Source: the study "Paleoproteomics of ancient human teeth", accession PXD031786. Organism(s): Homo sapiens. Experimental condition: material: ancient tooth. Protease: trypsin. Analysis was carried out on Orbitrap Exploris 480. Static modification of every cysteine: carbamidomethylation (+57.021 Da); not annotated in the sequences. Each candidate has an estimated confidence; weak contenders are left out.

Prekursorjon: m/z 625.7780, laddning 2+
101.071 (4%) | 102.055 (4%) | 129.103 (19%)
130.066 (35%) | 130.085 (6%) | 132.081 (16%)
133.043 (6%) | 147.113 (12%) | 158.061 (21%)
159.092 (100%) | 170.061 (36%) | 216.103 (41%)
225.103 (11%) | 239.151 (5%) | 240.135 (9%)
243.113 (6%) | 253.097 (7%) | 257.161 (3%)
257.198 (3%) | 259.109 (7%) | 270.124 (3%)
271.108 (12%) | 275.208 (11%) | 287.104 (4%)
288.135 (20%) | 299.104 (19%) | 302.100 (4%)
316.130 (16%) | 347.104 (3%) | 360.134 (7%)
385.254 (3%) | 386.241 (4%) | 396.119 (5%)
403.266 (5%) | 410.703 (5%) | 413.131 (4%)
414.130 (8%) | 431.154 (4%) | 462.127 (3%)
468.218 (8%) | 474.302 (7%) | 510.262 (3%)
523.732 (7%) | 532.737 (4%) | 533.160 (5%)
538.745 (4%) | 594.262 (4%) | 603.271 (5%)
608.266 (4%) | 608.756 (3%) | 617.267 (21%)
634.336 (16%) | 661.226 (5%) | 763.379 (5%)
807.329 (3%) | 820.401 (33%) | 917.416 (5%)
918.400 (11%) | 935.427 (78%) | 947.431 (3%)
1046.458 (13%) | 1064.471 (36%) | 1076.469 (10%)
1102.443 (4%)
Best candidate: WEN(+0.98)GECAQKK
Reliability: confident
Alternative assignments: none
Modifications: deamidation on N3
Chemical formula: C52H79N15O19S
Monoisotopic mass: 1249.5397 Da
Backbone bonds with an ion: 9 of 9
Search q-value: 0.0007
Species: Bos taurus
Stretches of unproven order: none
Fragment ions:
ion	m/z
y1	147.113
y2	275.208
y3	403.266
y4	474.302
y5	634.336
y6	763.379
y7	820.401
y7++	410.703
y8	935.427
y8++	468.218
y9	1064.471
y9++	532.737
b2	316.130
b3	431.154
y1-H2O	129.103
y1-NH3	130.085
y2-H2O	257.198
y3-H2O	385.254
y3-NH3	386.241
y8-H2O	917.416
y8-NH3	918.400
y9-H2O	1046.458
y9-H2O++	523.732
b3-NH3	414.130
a2	288.135
precursor-NH3++	617.267
int QK	257.161
int EN(+0.98)G	302.100
int GEC	347.104
int CAQ	360.134
int N(+0.98)GEC	462.127
imm. Q	101.071
imm. E	102.055
imm. C(cam)	133.043
imm. W	159.092